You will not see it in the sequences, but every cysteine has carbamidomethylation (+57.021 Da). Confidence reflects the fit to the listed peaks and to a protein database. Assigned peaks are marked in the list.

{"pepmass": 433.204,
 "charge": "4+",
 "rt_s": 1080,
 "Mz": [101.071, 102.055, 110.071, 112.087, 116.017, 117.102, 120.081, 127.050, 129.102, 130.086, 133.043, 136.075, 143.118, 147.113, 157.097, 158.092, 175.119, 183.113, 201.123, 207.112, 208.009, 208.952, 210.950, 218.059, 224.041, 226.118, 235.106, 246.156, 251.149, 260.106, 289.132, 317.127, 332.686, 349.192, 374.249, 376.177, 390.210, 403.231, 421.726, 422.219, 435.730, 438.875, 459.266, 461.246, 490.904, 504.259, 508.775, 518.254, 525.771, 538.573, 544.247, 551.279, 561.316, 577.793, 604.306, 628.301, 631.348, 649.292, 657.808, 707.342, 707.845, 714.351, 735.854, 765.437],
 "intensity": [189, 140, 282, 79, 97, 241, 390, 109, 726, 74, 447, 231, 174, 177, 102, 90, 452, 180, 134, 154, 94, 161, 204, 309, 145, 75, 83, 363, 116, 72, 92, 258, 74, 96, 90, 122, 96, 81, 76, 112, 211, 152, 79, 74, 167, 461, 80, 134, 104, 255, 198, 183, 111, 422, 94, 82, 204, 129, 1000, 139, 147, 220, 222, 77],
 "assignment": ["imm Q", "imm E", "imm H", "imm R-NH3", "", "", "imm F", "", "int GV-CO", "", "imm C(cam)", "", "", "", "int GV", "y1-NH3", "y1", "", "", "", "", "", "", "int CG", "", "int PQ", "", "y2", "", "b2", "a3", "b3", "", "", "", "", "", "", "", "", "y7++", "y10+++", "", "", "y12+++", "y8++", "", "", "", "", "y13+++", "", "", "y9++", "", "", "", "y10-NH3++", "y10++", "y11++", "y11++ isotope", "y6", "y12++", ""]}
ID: VCGVCFHRPQNEAR (99%)
PTMs: only the fixed ones
Molecular formula: C71H112N26O21S2
Explained intensity: 62%
Backbone bonds with an ion: 10 of 13
Stretches of unproven order: P9-E12

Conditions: Biological source: Homo sapiens. Conditions of this sample: material: ejaculated spermatozoa. Protease used: trypsin. Precursors were fragmented using HCD.